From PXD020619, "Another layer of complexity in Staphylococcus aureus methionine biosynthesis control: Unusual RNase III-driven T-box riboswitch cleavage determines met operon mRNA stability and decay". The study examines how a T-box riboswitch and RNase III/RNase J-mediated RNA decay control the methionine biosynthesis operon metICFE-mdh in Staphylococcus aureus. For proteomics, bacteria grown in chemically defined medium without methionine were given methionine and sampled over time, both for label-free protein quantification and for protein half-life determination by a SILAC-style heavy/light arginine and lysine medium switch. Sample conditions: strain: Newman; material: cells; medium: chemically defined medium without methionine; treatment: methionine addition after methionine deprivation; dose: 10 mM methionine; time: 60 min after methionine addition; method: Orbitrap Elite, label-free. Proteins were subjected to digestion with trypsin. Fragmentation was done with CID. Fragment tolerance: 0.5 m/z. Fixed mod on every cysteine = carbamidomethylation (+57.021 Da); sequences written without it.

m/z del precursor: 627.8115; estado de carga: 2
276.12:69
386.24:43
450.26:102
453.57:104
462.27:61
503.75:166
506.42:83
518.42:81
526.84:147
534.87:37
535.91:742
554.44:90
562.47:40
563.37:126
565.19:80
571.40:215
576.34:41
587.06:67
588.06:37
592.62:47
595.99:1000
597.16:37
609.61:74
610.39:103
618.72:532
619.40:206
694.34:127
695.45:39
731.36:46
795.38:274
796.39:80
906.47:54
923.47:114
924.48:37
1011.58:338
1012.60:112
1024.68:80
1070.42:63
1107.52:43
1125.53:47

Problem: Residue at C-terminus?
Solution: Arginine, R.

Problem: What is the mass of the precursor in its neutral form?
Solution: 1253.608 Da, obtained as 2 × (m/z − 1.00728).

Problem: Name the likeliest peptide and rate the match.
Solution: LAFQTEDM[+15.9949]KR
Confidence: 99%

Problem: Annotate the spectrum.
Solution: 450.26: y(3), 462.27: y(7)^2, 526.84: y(8)-18^2, 535.91: y(8)^2, 562.47: y(9)-18^2, 565.19: y(4), 571.40: y(9)^2, 618.72: prec-18^2, 694.34: y(5), 695.45: y(5) iso1, 795.38: y(6), 796.39: y(6) iso1, 906.47: y(7)-17, 923.47: y(7), 1070.42: y(8)

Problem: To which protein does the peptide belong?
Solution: Uncharacterized protein (NWMN_1102, A0A0H3KFX5), residues 114 to 123.